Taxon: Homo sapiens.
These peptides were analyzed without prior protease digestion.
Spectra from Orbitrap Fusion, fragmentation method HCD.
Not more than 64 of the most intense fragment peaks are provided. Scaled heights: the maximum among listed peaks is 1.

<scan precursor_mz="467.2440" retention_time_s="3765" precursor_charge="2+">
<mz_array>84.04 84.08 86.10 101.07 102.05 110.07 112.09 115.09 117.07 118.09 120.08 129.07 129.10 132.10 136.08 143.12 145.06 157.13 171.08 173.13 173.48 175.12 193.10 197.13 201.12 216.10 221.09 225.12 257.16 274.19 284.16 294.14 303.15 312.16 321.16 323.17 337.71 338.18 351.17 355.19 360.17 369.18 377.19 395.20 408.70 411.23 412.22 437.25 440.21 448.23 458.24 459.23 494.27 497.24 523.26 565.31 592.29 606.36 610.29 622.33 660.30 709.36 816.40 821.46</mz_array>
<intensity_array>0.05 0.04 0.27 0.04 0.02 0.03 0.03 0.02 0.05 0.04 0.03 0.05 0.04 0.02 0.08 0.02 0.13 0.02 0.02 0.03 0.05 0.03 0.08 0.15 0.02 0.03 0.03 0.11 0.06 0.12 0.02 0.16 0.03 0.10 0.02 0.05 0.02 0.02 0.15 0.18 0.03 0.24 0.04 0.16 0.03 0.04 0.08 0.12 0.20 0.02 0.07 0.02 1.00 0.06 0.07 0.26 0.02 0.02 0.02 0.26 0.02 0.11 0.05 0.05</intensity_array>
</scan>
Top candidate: [-17.0265]-QLSGAGYRV, 99%
PTMs: cyclisation to pyroglutamate on the N-terminus
Intensity explained: 83%
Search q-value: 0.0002
Source protein: EP300-interacting inhibitor of differentiation 1 (EID1, Q9Y6B2)
Measured neutral mass: 932.473 Da
Order not fixed by the main ion series: Q1-L2
Ions assigned: {"84.04": "a1", "86.10": "immonium L/I", "101.07": "immonium Q", "112.09": "immonium R-NH3", "117.07": "int. SG-CO", "118.09": "y1", "129.07": "int. GA", "136.08": "immonium Y", "145.06": "int. SG", "173.13": "int. LS-CO", "193.10": "int. GY-CO", "197.13": "a2", "201.12": "int. LS", "216.10": "int. SGA", "221.09": "int. GY", "225.12": "b2", "257.16": "y2-NH3", "274.19": "y2", "284.16": "a3", "294.14": "b3-H2O", "312.16": "b3", "351.17": "b4-H2O", "355.19": "y7++", "369.18": "b4", "377.19": "int. GYR", "408.70": "b8++", "412.22": "a5", "437.25": "y3", "440.21": "b5", "448.23": "int. AGYR", "458.24": "precursor-H2O++", "494.27": "y4", "497.24": "b6", "565.31": "y5", "622.33": "y6", "660.30": "b7", "709.36": "y7", "816.40": "b8"}